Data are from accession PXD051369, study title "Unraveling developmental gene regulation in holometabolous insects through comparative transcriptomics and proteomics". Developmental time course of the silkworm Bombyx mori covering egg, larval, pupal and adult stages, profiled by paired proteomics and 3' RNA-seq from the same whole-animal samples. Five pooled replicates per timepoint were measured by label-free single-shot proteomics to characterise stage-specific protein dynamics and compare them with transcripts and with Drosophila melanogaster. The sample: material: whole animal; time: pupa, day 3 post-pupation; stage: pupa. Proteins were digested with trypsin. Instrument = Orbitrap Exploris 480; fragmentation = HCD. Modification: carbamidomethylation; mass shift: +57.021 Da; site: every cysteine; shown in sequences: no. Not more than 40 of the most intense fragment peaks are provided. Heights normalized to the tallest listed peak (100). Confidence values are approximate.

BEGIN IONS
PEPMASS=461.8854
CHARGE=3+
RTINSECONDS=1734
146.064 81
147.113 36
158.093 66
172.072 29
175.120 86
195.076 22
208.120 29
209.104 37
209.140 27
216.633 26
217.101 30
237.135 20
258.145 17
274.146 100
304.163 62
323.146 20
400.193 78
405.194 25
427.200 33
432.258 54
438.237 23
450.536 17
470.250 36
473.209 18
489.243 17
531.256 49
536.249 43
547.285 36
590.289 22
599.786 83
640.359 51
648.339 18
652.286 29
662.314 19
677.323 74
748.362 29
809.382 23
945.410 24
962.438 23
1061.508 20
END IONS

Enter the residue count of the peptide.
Length: 11 residues.

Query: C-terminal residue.
Arginine, i.e. R.

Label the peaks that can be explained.
158.093 (a2); 175.120 (y1); 208.120 (y3-NH3++); 209.104 (internal AH); 209.140 (internal HV-CO); 216.633 (y3++); 237.135 (internal HV); 258.145 (internal KE); 274.146 (y4++); 304.163 (y2); 323.146 (b3); 400.193 (y9+++); 405.194 (y6++); 432.258 (y3); 473.209 (y7-NH3++); 531.256 (y8++); 547.285 (y4); 599.786 (y9++); 662.314 (y5); 809.382 (y6); 945.410 (y7-NH3); 962.438 (y7); 1061.508 (y8)

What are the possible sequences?
NAHVH[Oxidation]FDDKER
Estimated probability: 90%